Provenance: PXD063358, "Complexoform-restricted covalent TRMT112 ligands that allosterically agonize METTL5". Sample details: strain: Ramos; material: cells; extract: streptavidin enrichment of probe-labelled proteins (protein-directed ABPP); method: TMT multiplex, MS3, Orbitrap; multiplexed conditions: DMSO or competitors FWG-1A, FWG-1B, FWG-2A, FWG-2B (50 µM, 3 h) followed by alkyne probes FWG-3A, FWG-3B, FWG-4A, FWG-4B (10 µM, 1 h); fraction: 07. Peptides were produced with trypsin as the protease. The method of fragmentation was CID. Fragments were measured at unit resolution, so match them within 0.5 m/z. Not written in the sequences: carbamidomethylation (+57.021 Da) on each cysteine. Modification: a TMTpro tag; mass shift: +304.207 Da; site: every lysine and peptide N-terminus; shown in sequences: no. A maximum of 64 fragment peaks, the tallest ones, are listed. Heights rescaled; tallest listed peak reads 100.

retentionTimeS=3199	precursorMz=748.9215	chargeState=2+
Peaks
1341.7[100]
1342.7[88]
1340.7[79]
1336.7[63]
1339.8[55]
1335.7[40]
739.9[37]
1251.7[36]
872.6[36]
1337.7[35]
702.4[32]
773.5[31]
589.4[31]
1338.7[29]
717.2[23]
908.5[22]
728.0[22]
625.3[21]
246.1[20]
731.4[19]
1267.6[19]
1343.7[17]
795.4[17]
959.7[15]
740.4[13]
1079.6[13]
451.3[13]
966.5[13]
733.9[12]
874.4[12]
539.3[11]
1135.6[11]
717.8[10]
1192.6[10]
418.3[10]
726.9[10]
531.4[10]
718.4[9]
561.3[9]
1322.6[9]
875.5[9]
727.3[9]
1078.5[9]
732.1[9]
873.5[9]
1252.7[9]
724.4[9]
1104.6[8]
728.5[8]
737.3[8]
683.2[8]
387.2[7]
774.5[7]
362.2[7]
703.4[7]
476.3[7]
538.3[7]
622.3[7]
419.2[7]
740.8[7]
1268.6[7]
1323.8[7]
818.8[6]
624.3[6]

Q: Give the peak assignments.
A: 246.1 [y2] | 538.3 [y4] | 625.3 [y5] | 724.4 [y6] | 795.4 [y7] | 908.5 [y8] | 1078.5 [y10] | 1135.6 [y11] | 362.2 [b1] | 476.3 [b3] | 589.4 [b4] | 702.4 [b5] | 773.5 [b6] | 872.6 [b7] | 959.7 [b8] | 1251.7 [b10] | 1322.6 [b11] | 1104.6 [b9-H2O] | 561.3 [a4] | 739.9 [precursor-H2O(2+)] | 703.4 [b5 iso1] | 774.5 [b6 iso1] | 873.5 [b7 iso1] | 1252.7 [b10 iso1] | 1323.8 [b11 iso1]

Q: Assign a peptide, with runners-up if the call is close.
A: GGGIIAVSYEAR (prob. 99%)

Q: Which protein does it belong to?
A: DNA polymerase eta (POLH, Q9Y253), residues 44 to 55.

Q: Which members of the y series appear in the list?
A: y2, y4, y5, y6, y7, y8, y10 and y11.

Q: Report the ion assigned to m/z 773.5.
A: At m/z 773.5 the ion is b6, which denotes the first 6 residues (GGGIIA), charge 1+.